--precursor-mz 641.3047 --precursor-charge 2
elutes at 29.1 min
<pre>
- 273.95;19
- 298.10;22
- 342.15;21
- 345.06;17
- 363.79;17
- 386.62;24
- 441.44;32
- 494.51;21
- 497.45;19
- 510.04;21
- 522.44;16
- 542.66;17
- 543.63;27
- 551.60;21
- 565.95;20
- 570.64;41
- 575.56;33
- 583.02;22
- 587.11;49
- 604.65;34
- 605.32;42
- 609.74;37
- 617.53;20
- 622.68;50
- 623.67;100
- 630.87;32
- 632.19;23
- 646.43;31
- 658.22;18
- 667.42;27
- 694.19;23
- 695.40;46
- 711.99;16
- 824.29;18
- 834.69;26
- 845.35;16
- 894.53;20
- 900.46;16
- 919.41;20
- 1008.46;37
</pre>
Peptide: IC(cam)LAEPEM(ox)FR (0.90)
Mods: carbamidomethylation on C2 and oxidation on M8
Precursor mass error: +4.3 ppm
Share of listed intensity explained: 17%
Backbone bonds with an ion: 3 of 9
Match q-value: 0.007
Taxon: Trichococcus patagoniensis
Precursor neutral mass: 1280.595 Da
Marked peaks:
273.95,b2
587.11,b5
632.19,prec-18^2
695.40,y5
824.29,y6
1008.46,y8

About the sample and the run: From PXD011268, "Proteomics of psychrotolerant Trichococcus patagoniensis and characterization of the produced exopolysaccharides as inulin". Species sampled: Trichococcus patagoniensis. Conditions of this sample: strain: DSM 18806T; material: cells; treatment: growth at 30 °C; extract: French press lysate, in-gel tryptic digest; fraction: gel slice b. Peptides were generated by digestion with trypsin. MS/MS on LTQ Orbitrap, fragmentation by CID. Fragment masses are of low resolution, good to about 0.5 m/z.